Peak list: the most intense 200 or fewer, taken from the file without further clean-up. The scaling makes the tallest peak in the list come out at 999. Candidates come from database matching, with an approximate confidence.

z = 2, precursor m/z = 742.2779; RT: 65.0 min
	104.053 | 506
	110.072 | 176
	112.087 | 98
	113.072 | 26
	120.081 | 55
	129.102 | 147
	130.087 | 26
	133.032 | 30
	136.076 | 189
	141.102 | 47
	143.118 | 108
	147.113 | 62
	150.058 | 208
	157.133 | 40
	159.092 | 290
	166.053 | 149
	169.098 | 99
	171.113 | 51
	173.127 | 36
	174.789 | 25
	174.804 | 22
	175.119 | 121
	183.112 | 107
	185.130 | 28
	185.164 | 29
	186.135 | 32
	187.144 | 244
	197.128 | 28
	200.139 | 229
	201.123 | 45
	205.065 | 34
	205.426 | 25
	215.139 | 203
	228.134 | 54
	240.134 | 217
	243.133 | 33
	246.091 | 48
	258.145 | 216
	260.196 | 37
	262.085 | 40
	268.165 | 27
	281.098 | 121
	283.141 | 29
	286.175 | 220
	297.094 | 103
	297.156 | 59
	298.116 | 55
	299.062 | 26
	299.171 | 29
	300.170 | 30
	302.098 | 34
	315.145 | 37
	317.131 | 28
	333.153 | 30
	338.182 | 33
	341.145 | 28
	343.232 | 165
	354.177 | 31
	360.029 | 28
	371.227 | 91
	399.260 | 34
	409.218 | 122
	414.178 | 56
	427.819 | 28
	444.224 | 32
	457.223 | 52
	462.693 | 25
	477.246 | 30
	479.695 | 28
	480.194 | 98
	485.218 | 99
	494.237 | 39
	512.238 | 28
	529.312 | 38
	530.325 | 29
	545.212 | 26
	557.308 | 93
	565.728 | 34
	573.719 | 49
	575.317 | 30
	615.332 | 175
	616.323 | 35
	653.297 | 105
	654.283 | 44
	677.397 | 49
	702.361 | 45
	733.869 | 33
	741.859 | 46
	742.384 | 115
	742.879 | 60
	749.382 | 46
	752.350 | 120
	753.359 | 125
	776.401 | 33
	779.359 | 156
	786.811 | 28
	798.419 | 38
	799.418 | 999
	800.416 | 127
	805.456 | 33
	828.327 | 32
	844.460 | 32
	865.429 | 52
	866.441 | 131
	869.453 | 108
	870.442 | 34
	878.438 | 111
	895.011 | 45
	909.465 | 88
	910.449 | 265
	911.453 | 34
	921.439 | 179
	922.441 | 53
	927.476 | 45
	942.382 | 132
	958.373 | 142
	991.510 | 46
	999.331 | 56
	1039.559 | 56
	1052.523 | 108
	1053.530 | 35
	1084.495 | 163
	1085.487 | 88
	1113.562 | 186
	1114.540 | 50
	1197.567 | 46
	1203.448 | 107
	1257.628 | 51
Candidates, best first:
- APAGGMPDMGGM(ox)GGMM 65%
- APAGGMPDM(ox)GGMGGMM 20%
- APAGGMPDMGGMGGM(ox)M 15%
The site of the modification is ambiguous.
Protein's organism: Paracoccus denitrificans
Measured neutral mass: 1482.541 Da
Marked peaks under the best match: imm M at 104.053 | a2 at 141.102 | y1 at 150.058 | b2 at 169.098 | b3 at 240.134 | y2 at 281.098 | b4 at 297.156 | b5 at 354.177 | a6 at 457.223 | b6 at 485.218 | b9 at 828.327 | b11 at 942.382 | y10 at 999.331 | b14 at 1203.448

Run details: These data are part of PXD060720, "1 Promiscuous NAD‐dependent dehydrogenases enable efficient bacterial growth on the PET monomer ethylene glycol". The sample under study is from Paracoccus denitrificans SD1. Conditions of this sample: material: cells. Digestion enzyme: trypsin. Instrument = Orbitrap Exploris 480; fragmentation = HCD.